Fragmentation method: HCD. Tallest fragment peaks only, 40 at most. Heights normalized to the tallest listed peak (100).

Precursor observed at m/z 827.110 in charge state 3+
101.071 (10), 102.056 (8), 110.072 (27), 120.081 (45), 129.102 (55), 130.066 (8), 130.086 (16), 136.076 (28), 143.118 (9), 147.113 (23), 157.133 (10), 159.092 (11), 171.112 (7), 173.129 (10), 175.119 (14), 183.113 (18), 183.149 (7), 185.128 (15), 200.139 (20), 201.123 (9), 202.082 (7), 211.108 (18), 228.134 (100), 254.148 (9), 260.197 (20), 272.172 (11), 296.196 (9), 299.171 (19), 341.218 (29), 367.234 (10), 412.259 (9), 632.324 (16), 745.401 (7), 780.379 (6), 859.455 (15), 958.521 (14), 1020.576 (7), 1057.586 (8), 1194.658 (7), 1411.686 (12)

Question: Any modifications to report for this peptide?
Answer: Yes, namely carbamidomethylation on C13.

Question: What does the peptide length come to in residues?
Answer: 24 residues in total.

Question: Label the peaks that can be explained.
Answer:
147.113,y1
260.197,y2
632.324,y6
745.401,y7
859.455,y8
958.521,y9
1057.586,y10
1194.658,y11
1411.686,y13
228.134,b2
341.218,b3
412.259,b4
129.102,y1-H2O
130.086,y1-NH3
211.108,b2-NH3
200.139,a2
143.118,int IG-CO
157.133,int LA-CO
171.112,int IG
185.128,int LA
202.082,int NS
299.171,int NLA
102.056,E immonium
110.072,H immonium

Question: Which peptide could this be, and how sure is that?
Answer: LNLALNSASAIGC(+57.02)HVVNIGAEDLK
Reliability: 0.90

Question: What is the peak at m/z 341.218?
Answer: The signal at m/z 341.218 is annotated b3: the first 3 residues (LNL), charge 1+.

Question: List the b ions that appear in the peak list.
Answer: b2, b3 and b4.

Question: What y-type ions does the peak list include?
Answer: y1, y2, y6, y7, y8, y9, y10, y11 and y13.

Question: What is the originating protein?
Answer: Plastin-2 (LCP1, P13796), residues 194 to 217.